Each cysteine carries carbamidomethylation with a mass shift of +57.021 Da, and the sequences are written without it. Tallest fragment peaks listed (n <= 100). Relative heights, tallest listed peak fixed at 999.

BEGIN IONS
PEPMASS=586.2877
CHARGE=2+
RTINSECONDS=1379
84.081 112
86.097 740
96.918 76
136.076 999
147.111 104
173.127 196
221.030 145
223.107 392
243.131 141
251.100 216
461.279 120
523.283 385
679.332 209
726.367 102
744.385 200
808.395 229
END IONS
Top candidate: YSIEAM[Oxidation]TNVK (0.99)
Modifications: oxidation on M6; Cleavages seen: 5 of 9; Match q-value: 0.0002; Source protein: NADP-dependent glyceraldehyde-3-phosphate dehydrogenase (gapN, A0A0H2ZNN4); Species: Streptococcus pneumoniae; Observed mass: 1170.561 Da; Residues whose order the peaks leave open: Y1-S2, A5-M6, T7-V9
Matched peaks:
136.076  Y immonium
86.097  L/I immonium
223.107  a2
808.395  y7
251.100  b2
679.332  y6
744.385  y7-CH4SO
243.131  int IE
461.279  y4
84.081  K-NH3 immonium
147.111  y1

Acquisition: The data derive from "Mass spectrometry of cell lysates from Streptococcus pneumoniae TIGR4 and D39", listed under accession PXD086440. The study's record names Streptococcus pneumoniae TIGR4 and Streptococcus pneumoniae D39. Filtered lysates separated on Superdex 75 SEC; fractions 4-5 concentrated (10 kDa cutoff), run on 12% SDS-PAGE, Coomassie-stained bands excised and trypsin-digested; LC-MS/MS on Q Exactive HF. Recorded for this sample: strain: TIGR4; genotype: wild type; material: cell lysate; extract: size-exclusion fractions 4-5, >10 kDa, SDS-PAGE band. Proteins were digested with trypsin. Source instrument: Q Exactive HF.